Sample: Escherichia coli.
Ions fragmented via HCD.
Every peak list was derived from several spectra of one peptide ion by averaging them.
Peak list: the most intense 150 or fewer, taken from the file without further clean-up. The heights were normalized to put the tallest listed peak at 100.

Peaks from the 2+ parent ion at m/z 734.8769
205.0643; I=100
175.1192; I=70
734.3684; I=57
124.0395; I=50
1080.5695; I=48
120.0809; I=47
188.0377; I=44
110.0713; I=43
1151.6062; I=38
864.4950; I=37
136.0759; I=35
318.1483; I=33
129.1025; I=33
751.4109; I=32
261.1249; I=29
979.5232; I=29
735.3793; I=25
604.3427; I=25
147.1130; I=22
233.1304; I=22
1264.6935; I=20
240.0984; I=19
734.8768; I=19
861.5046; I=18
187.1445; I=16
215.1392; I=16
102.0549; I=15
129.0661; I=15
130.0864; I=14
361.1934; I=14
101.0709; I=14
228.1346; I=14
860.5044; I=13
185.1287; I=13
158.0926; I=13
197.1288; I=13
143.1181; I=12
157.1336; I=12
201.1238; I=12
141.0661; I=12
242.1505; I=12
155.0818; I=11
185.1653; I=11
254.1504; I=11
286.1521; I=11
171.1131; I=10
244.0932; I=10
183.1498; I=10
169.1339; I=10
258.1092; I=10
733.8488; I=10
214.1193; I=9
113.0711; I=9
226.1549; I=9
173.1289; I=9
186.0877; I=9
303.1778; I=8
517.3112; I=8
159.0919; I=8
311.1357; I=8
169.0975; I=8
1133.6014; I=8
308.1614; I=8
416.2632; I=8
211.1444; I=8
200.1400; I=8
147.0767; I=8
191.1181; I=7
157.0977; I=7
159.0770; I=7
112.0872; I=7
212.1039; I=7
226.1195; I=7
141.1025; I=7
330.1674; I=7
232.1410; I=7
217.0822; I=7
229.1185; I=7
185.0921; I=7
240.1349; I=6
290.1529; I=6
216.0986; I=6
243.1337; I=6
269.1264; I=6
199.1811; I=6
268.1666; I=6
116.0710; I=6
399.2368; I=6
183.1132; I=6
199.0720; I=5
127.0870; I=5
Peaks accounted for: 101.0709 is imm. Q | 112.0872 is imm. R-NH3 | 120.0809 is imm. F | 141.0661 is b2-CH4SO | 158.0926 is y1-NH3 | 175.1192 is y1 | 205.0643 is b2 | 254.1504 is b3-CH4SO | 286.1521 is y2-NH3 | 290.1529 is a3 | 303.1778 is y2 | 318.1483 is b3 | 330.1674 is internal TDL | 399.2368 is y3-NH3 | 416.2632 is y3 | 517.3112 is y4 | 604.3427 is y5 | 734.8768 is precursor++ | 735.3793 is precursor++ iso1 | 751.4109 is y6 | 864.4950 is y7 | 979.5232 is y8 | 1080.5695 is y9 | 1133.6014 is y10-H2O | 1151.6062 is y10 | 1264.6935 is y11
Best hit: GM[Oxidation]LATDLFSTLQR
Match confidence: 99%
Theoretical neutral mass: 1467.7392 Da
Matched intensity: 42%
Protein match: Bifunctional NAD(P)H-hydrate repair enzyme Nnr (nnr, P31806)
Organism: Escherichia coli
Residues the ladder does not order: G1-M2